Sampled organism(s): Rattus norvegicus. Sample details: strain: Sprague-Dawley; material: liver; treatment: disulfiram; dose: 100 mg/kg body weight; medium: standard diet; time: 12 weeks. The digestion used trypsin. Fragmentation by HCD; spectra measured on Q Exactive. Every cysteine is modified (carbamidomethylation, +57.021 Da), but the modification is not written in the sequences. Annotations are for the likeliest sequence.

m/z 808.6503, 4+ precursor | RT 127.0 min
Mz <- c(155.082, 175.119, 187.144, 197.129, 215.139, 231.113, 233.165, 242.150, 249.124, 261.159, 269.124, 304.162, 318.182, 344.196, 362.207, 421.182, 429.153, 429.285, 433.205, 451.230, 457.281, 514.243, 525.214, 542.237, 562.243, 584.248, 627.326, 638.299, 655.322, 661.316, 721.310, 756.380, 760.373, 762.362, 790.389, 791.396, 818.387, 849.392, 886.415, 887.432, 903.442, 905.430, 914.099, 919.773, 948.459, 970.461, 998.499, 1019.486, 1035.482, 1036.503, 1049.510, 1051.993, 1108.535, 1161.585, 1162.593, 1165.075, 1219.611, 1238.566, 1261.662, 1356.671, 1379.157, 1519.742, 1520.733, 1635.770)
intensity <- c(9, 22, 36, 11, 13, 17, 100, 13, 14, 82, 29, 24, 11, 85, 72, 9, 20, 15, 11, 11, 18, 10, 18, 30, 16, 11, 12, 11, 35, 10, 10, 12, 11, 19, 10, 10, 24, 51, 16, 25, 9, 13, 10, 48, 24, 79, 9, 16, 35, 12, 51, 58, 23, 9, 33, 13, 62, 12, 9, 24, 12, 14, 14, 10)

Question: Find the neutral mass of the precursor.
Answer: 3230.572 Da. Working: subtract the proton mass 1.00728 from the m/z, then multiply by 4.

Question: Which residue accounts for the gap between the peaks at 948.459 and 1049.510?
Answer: The two peaks differ by 101.051; this matches threonine (T), residue mass 101.048.

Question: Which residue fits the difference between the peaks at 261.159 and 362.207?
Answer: With a residue mass of 101.048, threonine (T) matches the gap of 101.048.

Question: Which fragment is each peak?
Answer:
y1: 175.119
y2: 304.162
y3: 433.205
y4: 562.243
y5: 661.316
y6: 762.362
y7: 849.392
y8: 948.459
y9: 1049.510
y10: 1162.593
y11: 1219.611
y12: 1356.671
y13: 1519.742
y13(2+): 760.373
y15(2+): 886.415
y17(2+): 970.461
y18(2+): 1051.993
y19(2+): 1108.535
y20(2+): 1165.075
y24(2+): 1379.157
y24(3+): 919.773
b2: 261.159
b3: 362.207
b8: 903.442
b3-H2O: 344.196
b4-H2O: 457.281
b27-NH3(2+): 1520.733
a2: 233.165
internal PG: 155.082
internal TL-CO: 187.144
internal TL-H2O: 197.129
internal TL: 215.139
internal FT-H2O: 231.113
internal FT: 249.124
internal PGN: 269.124
internal PAHD: 421.182
internal PGNC: 429.153
internal PGNCL: 542.237
internal PAHDY: 584.248
internal PGNCLI: 655.322

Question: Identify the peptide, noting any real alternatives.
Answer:
  IFTLPGNCLIYPAHDYHGLTVSTVEEER, probability 0.99

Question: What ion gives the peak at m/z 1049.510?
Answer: m/z 1049.510 corresponds to y9, i.e. the last 9 residues (TVSTVEEER), charge 1+.

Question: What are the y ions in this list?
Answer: y1, y2, y3, y4, y5, y6, y7, y8, y9, y10, y11, y12, y13, y15, y17, y18, y19, y20 and y24.

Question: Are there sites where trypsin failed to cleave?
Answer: No missed cleavages.

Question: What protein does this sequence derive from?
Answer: Persulfide dioxygenase ETHE1, mitochondrial (Ethe1, A6J903), residues 182 to 209.